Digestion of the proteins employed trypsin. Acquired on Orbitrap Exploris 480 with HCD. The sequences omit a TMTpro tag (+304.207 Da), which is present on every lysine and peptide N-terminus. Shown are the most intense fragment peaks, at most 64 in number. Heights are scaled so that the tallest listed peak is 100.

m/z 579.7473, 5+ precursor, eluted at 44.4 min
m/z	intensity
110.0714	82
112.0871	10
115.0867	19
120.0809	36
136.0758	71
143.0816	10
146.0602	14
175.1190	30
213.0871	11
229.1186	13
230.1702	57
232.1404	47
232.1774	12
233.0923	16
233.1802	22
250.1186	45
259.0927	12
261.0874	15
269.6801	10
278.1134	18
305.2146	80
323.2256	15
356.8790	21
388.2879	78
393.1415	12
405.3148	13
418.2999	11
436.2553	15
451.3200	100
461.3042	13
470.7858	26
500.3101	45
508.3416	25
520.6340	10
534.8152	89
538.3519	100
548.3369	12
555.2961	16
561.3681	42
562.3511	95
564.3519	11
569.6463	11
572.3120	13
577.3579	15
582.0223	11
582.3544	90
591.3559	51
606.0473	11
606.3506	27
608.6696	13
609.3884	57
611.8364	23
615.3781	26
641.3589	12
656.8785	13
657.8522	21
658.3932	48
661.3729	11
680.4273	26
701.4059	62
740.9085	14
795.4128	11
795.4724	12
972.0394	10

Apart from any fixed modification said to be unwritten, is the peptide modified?
None to report.

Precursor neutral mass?
A neutral mass of 2893.700 Da follows from (m/z − 1.00728) × 5.

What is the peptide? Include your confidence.
ARAHSIQIMKVEEIAASK (99%)

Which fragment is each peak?
* 451.3200 = y1+
* 538.3519 = y2+
* 269.6801 = y2++
* 609.3884 = y3+
* 680.4273 = y4+
* 470.7858 = b6++
* 534.8152 = b7++
* 356.8790 = b7+++
* 591.3559 = b8++
* 656.8785 = b9++
* 582.3544 = b10+++
* 615.3781 = b11+++
* 658.3932 = b12+++
* 701.4059 = b13+++
* 115.0867 = internal-AA-CO
* 143.0816 = internal-AA
* 229.1186 = internal-VE
* 259.0927 = internal-EE
* 564.3519 = internal-MK
* 110.0714 = imm H
* 112.0871 = imm R-NH3
* 305.2146 = whole tag